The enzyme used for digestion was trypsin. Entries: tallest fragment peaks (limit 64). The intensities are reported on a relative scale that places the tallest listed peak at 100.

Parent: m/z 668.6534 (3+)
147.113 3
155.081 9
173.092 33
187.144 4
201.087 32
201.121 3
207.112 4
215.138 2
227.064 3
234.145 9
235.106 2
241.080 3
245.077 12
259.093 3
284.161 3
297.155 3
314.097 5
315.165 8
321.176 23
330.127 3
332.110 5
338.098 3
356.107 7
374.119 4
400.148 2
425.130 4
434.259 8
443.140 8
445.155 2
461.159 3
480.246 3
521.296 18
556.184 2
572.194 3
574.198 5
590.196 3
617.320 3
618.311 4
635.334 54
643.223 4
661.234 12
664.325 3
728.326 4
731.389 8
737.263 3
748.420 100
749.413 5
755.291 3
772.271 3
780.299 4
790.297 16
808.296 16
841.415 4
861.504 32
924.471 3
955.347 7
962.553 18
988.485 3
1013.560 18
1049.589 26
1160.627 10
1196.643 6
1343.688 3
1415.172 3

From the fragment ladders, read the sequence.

With m/z 668.6534 and charge 3+, the precursor has a neutral mass of 2002.938 Da.

y ions read from the C-terminal end; the starting point is water plus a proton (19.018):
y1 147.113: +128.095 = K
y2 234.145: +87.032 = S
y3 321.176: +87.031 = S
y4 434.259: +113.083 = L/I
y5 521.296: +87.037 = S
y6 635.334: +114.038 = N
y7 748.420: +113.086 = L/I
y8 861.504: +113.084 = L/I
y9 962.553: +101.049 = T
y10 1049.589: +87.036 = S
y11 1196.643: +147.054 = F
Delta mass, final y ion to intact peptide (MH+): 807.30 = unidentified residues

We read the b series from the N-terminus, starting from a proton (1.007):
b2 201.087: +200.080 = a mass that would fit A + E
b3 330.127: +129.040 = E
b4 445.155: +115.028 = D
b5 574.198: +129.043 = E
b6 661.234: +87.036 = S
b7 808.296: +147.062 = F

Result: [gap 200.080]EDESFFSTLLNSLSSK, incomplete where a mass is shown. Read L as L or I.

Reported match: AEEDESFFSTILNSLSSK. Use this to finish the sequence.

200.080 = AE (calculated 200.080)
Its calculated mass is 2002.937 Da, and the precursor gives 2002.938.

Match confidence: confident
Fragment assignments: 147.113: y(1) | 234.145: y(2) | 321.176: y(3) | 434.259: y(4) | 521.296: y(5) | 635.334: y(6) | 748.420: y(7) | 861.504: y(8) | 962.553: y(9) | 1049.589: y(10) | 1196.643: y(11) | 201.087: b(2) | 330.127: b(3) | 445.155: b(4) | 574.198: b(5) | 661.234: b(6) | 808.296: b(7) | 617.320: y(6)-H2O | 618.311: y(6)-NH3 | 731.389: y(7)-NH3 | 556.184: b(5)-H2O | 643.223: b(6)-H2O | 790.297: b(7)-H2O | 173.092: a(2) | 780.299: a(7) | 187.144: TI-CO internal | 201.121: SL internal | 207.112: SF-CO internal | 215.138: TI internal | 227.064: ED-H2O internal | 235.106: SF internal | 241.080: EE-H2O internal | 245.077: ED internal | 259.093: EE internal | 297.155: LNS-H2O internal | 314.097: DES-H2O internal | 315.165: LNS internal | 332.110: DES internal | 356.107: EED-H2O internal | 374.119: EED internal